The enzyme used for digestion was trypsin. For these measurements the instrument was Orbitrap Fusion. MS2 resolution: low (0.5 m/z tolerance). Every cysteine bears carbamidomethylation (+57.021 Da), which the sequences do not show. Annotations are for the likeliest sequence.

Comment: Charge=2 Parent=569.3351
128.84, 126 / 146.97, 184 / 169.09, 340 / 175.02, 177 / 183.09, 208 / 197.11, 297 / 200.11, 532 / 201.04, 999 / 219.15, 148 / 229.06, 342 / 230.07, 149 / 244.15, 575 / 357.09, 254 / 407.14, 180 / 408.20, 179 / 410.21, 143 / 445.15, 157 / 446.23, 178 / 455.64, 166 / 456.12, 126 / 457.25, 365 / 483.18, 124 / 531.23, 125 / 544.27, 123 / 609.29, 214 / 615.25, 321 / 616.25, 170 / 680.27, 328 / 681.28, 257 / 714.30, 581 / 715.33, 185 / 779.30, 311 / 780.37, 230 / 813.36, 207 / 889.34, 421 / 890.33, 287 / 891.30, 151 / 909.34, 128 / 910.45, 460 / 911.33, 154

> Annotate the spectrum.
y2-NH3 201.04, y8 714.30, a2 or y2-H2O 200.11, y10 910.45, y5 457.25, y7 615.25, y9 813.36, y8 iso1 715.33, y1 146.97, b4-NH3 407.14, y7 iso1 616.25, y10^2 455.64, y10 iso1 911.33, y6 544.27

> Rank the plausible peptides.
NIPVVASPAAAK
Estimated confidence: 99%

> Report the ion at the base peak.
m/z 201.04 corresponds to y2-NH3, i.e. the last 2 residues (AK), charge 1+ after loss of ammonia.